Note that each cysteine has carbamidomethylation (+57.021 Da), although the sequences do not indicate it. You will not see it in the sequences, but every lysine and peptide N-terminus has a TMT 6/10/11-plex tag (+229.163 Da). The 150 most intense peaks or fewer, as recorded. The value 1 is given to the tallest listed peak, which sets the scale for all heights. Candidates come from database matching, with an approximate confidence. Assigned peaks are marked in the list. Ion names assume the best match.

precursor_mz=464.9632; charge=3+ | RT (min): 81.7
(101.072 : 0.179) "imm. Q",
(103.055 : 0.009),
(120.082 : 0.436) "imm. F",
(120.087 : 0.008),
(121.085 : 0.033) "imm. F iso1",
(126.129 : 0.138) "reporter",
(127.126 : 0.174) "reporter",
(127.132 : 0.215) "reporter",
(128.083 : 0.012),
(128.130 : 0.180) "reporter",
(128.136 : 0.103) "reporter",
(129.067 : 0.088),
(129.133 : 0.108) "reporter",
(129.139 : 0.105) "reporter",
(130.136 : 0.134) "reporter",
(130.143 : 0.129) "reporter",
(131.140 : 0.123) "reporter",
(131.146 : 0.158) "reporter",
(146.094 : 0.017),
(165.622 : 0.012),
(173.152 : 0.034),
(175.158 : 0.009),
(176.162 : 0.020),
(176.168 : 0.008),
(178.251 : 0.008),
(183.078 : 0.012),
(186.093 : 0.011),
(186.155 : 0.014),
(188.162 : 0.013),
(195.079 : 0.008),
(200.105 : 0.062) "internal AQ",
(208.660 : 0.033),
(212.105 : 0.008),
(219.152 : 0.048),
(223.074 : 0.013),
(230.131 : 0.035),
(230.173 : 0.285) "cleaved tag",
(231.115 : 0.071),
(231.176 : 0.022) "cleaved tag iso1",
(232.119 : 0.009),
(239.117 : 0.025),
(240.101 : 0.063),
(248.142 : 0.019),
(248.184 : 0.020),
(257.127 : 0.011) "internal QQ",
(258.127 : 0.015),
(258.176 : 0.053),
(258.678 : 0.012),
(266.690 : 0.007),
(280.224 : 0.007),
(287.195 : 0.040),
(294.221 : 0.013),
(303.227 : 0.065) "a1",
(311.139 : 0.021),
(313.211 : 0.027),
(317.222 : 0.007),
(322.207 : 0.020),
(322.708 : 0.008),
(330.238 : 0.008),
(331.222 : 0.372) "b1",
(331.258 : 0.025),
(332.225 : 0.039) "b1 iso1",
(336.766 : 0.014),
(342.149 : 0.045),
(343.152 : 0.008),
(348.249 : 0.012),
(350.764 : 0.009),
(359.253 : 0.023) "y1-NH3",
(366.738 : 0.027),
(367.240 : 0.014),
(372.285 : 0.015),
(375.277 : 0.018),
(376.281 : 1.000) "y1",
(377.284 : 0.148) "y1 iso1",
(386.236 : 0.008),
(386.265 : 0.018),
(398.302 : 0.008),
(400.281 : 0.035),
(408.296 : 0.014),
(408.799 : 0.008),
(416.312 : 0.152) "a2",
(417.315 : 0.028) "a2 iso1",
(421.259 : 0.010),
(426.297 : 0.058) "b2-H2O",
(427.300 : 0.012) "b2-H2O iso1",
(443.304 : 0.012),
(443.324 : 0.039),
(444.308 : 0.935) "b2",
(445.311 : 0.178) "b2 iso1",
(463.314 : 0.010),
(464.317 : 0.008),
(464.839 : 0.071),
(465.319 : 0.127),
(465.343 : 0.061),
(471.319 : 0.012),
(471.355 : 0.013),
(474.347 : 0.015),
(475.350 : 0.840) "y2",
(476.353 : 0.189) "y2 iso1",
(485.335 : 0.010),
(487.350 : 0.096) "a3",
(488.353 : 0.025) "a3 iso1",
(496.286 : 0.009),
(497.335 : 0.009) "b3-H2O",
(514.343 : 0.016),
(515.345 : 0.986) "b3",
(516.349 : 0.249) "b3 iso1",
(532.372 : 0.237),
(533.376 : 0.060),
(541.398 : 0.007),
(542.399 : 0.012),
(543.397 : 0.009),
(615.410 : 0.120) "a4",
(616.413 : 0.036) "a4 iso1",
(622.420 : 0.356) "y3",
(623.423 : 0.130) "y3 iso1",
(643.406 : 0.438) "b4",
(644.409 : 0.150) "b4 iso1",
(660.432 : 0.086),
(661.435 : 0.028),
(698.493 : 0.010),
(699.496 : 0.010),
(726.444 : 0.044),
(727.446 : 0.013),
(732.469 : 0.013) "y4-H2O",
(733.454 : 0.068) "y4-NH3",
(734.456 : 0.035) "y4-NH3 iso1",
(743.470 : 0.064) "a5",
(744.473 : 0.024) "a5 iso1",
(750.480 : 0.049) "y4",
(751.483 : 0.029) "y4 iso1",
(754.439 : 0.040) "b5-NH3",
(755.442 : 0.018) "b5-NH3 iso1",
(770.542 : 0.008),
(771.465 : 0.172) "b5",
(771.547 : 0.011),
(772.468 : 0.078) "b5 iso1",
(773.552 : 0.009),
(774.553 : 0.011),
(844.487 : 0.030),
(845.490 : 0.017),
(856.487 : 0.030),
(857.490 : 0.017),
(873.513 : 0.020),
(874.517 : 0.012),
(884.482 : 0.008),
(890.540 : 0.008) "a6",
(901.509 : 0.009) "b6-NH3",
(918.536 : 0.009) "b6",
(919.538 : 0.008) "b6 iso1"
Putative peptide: TIAQQFVK - 99%
PTMs: only the fixed ones
Precursor mass error: +9.7 ppm
From protein: ABC transporter substrate-binding protein (Dhaf_4553, B8FWQ6)
Position in protein: 85-92
Observed mass: 1391.868 Da

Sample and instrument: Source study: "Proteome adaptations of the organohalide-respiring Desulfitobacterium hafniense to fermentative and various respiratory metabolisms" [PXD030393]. Sample source (organism): Desulfitobacterium hafniense DCB-2. Conditions of this sample: strain: DCB-2; material: cells; extract: OFF-Gel peptide fraction; fraction: 12. Protein digestion was performed with trypsin. Spectra were acquired by HCD fragmentation; the instrument was Orbitrap Fusion Lumos.